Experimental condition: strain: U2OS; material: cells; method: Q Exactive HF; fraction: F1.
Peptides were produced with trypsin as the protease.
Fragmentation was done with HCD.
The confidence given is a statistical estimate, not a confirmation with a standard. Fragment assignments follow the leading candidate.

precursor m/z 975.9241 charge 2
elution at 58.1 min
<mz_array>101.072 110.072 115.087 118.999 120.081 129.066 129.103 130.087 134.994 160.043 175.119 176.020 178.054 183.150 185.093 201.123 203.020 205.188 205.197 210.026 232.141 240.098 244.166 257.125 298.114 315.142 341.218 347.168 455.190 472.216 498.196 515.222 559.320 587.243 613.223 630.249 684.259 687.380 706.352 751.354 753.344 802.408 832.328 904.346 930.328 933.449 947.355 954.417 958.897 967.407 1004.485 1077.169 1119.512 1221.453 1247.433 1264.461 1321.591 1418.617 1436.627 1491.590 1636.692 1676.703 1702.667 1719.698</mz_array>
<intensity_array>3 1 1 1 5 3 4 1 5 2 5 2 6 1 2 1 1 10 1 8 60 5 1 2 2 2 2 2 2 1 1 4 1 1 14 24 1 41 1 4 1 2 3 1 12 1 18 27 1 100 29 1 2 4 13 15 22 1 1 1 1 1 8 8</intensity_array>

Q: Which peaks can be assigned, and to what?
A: 175.119 -> y1+, 232.141 -> y2+, 347.168 -> y3+, 559.320 -> y5+, 687.380 -> y7+, 802.408 -> y8+, 933.449 -> y9+, 1004.485 -> y10+, 1119.512 -> y11+, 1321.591 -> y13+, 1436.627 -> y14+, 1636.692 -> y16+, 315.142 -> b2+, 515.222 -> b4+, 630.249 -> b5+, 832.328 -> b7+, 947.355 -> b8+, 1264.461 -> b11+, 1491.590 -> b14+, 1719.698 -> b16+, 1418.617 -> y14-H2O+, 298.114 -> b2-NH3+, 498.196 -> b4-NH3+, 613.223 -> b5-NH3+, 684.259 -> b6-NH3+, 930.328 -> b8-NH3+, 1247.433 -> b11-NH3+, 1702.667 -> b16-NH3+, 967.407 -> p-NH3++, 101.072 -> internal GA-CO, 129.066 -> internal GA, 341.218 -> internal GAVL

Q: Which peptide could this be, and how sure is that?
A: [Carbamyl]-RDAEDAMDAMDGAVLDGR, probability 0.99

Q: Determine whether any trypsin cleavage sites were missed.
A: The missed-cleavage count is 1, with no cut after R1.

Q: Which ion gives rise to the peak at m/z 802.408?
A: It is y8+ at m/z 802.408: the last 8 residues (DGAVLDGR), charge 1+.

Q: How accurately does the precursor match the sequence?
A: The mass error is +6.6 ppm, as the calculated m/z is 975.9176.

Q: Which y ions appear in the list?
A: y1, y2, y3, y5, y7, y8, y9, y10, y11, y13, y14 and y16.